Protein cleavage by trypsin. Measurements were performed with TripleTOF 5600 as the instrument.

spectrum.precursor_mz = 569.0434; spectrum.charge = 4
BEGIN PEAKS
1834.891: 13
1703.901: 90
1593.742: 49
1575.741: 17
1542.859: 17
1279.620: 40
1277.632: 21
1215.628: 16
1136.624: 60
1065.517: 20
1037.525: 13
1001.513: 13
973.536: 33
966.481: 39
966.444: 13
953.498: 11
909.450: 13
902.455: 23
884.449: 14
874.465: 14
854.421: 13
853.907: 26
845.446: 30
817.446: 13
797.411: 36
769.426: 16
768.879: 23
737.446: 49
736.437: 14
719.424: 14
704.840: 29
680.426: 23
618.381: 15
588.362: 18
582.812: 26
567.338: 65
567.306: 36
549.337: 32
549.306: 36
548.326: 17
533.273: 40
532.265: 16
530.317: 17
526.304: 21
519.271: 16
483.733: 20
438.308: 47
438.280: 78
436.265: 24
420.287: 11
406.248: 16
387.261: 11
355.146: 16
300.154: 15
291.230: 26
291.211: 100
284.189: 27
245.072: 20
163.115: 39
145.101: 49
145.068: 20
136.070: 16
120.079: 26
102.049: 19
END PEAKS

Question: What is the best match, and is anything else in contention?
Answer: [+144.1021]-RFM[+15.9949]NAEGVVDEQGLEFK[+144.1021], 0.99

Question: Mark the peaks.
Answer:
120.079: imm(F)
291.211: y1
300.154: int(GLE)
420.287: a2
438.280: y2
483.733: b7++
533.273: b8++
549.306: y3-H2O
582.812: b9++
704.840: b11++
719.424: y5-H2O
737.446: y5
768.879: b12++
853.907: b14++
902.455: b7-CH4SO
909.450: b6
966.444: b7
1037.525: a8
1065.517: b8
1215.628: b10-CH4SO
1279.620: b10
1575.741: b13-H2O
1593.742: b13

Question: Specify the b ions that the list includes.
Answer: b6, b7, b8, b9, b10, b11, b12, b13 and b14.

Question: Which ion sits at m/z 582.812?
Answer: The signal at m/z 582.812 corresponds to b9++, namely the first 9 residues (RFMNAEGVV), charge 2+.

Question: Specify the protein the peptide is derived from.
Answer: Cytochrome P450 98A3 (CYP98A3, O22203), residues 190 to 206 (other genes whose proteins hold it: 1).